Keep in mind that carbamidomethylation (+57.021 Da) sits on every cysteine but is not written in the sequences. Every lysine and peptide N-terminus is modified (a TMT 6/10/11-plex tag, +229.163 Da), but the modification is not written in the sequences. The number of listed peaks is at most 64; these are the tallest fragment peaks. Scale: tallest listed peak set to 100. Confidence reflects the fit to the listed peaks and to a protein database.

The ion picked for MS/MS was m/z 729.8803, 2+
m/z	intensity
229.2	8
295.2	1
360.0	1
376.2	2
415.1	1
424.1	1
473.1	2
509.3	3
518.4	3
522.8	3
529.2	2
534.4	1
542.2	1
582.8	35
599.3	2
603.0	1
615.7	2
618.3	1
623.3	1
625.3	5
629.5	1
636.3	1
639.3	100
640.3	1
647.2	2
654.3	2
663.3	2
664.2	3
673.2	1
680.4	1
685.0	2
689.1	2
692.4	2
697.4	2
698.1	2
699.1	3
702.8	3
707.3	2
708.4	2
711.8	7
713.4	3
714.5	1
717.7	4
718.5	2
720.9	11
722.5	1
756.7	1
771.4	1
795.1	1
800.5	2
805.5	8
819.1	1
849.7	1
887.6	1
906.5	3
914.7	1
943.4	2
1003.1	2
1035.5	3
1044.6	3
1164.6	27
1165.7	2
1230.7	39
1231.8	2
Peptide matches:
- EGLYITEEIY	probable, 90%
Mods: only the fixed ones | Formula: C65[13C]4H104N11[15N]O22 | Theoretical neutral mass: 1457.7493 Da | Explained intensity: 16% | Bond coverage: 4 of 9 | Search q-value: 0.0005 | Protein: Arginase-1 (Arg1, P07824) | Residues: 256-265 | Taxon: Rattus norvegicus | Termini: one end was not made by the enzyme
Annotated peaks:
1164.6 → b8
720.9 → precursor-18^2
805.5 → b5
906.5 → b6
1035.5 → b7
654.3 → y5
1165.7 → b8 isotope

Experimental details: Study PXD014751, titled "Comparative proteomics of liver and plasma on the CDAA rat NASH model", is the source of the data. The sample was taken from Rattus norvegicus. The sample: strain: Han Wistar (RjHan:WI); time: 12 weeks on diet; diet: CDAA and CSAA animals mixed in one TMT plex. The protease here was trypsin. The instrument was Orbitrap Fusion Lumos, and the fragmentation method was CID. Fragment m/z values are accurate only to about 0.5.